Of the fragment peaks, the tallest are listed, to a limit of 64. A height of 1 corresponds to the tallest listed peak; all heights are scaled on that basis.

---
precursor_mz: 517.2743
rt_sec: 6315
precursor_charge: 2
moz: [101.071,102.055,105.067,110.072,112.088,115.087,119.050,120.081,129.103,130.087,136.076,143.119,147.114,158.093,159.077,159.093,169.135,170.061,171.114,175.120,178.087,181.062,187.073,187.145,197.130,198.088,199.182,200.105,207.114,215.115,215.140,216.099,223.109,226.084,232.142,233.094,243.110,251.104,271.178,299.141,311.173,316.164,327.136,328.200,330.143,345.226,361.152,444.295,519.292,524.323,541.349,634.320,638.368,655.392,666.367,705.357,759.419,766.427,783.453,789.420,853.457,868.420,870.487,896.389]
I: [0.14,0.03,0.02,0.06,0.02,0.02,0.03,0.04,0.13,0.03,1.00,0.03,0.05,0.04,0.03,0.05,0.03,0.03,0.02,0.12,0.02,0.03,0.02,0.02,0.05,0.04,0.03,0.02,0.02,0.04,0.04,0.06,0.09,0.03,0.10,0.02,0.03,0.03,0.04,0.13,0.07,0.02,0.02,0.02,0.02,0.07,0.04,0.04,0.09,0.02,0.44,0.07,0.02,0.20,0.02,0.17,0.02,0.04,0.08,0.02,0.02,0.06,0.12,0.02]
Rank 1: YSQNPVIGR - 99%
Modified residues: none
Molecular formula: C45H72N14O14
Bonds covered: 8 of 8
Observed mass: 1032.534 Da
Order taken from the database: none
Peak identities:
175.12,y1
232.14,y2
345.23,y3
444.30,y4
541.35,y5
271.18,y5++
655.39,y6
328.20,y6++
783.45,y7
870.49,y8
251.10,b2
158.09,y1-NH3
215.12,y2-NH3
524.32,y5-NH3
638.37,y6-NH3
766.43,y7-NH3
853.46,y8-NH3
233.09,b2-H2O
361.15,b3-H2O
223.11,a2
143.12,internal-IG-CO
169.14,internal-PV-CO
171.11,internal-IG
197.13,internal-PV
198.09,internal-SQ-H2O
216.10,internal-SQ
243.11,internal-QN
311.17,internal-NPV
330.14,internal-SQN
101.07,immonium Q
112.09,immonium R-NH3
136.08,immonium Y

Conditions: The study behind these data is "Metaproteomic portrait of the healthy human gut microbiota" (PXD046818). Fecal samples from existing datasets; LC-MS/MS data-dependent label-free acquisition on Orbitrap instruments, no subcellular or offline peptide fractionation; preparation per original studies. The sample: organism: human gut metagenome; material: feces; clinical group: healthy. The digest was prepared with trypsin. Acquisition details: instrument orbitrap, fragmentation HCD.